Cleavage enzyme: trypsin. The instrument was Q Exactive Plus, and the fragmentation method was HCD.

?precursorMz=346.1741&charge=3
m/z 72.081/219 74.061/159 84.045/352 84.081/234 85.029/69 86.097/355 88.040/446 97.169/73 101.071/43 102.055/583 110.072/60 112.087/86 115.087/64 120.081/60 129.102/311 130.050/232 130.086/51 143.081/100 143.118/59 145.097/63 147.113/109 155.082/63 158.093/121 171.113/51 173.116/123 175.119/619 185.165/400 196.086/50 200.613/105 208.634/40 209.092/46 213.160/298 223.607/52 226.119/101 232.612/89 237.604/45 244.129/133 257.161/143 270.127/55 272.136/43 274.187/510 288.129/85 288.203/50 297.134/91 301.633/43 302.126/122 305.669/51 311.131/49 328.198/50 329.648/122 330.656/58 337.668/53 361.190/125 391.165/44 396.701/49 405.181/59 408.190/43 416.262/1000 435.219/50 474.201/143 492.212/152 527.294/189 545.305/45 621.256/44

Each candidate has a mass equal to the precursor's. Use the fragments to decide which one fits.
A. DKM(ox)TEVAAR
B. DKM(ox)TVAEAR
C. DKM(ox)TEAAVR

C, sequence DKM(ox)TEAAVR. b and y ions matched in the spectrum: 10 for A, 6 for B and 12 for C.

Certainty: almost certain
Annotated peaks: 72.081 is immonium V, 74.061 is immonium T, 84.045 is immonium E-H2O, 84.081 is immonium K-NH3, 88.040 is a1, 102.055 is immonium E, 112.087 is immonium R-NH3, 115.087 is AA-CO internal, 143.081 is AA internal, 143.118 is AV-CO internal, 158.093 is y1-NH3, 171.113 is AV internal, 173.116 is y3 2+, 175.119 is y1, 196.086 is b3 2+, 208.634 is y4 2+, 226.119 is b2-H2O, 237.604 is b4-H2O 2+, 244.129 is b2, 257.161 is y2-NH3, 274.187 is y2, 302.126 is b5-H2O 2+, 311.131 is b5 2+, 328.198 is y3-NH3, 391.165 is b3, 416.262 is y4, 474.201 is b4-H2O, 492.212 is b4, 527.294 is y5-H2O, 545.305 is y5, 621.256 is b5